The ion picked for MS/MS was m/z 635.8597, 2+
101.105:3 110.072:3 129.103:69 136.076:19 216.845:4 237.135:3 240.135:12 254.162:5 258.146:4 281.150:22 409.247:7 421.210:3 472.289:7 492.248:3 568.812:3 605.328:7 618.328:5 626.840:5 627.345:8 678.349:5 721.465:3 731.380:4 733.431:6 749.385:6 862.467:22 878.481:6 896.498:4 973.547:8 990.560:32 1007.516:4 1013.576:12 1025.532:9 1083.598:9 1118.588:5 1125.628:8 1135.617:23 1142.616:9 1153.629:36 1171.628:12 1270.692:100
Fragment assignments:
101.105,a1+
136.076,imm. Y
240.135,b2-H2O+
258.146,b2+
281.150,y2+
409.247,y3+
421.210,b3+
492.248,int YEKA
568.812,b9-NH3++
627.345,precursor-NH3++
678.349,b5+
721.465,y6+
731.380,b6-H2O+
749.385,b6+
862.467,b7+
973.547,b8-NH3+
990.560,b8+
1013.576,y8+
1125.628,a9+
1135.617,b9-H2O+
1142.616,y9+
1153.629,b9+
Best candidate: KEYEKALKYV (prob. 99%)
PTMs: none | Share of listed intensity explained: 49% | Backbone bonds with an ion: 9 of 9 | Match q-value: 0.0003 | Order taken from the database: none

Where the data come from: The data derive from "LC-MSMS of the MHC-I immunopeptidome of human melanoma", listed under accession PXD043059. The origin of the sample is Homo sapiens. Protease treatment was omitted before the peptides were measured. Mass spectrometer used: orbitrap.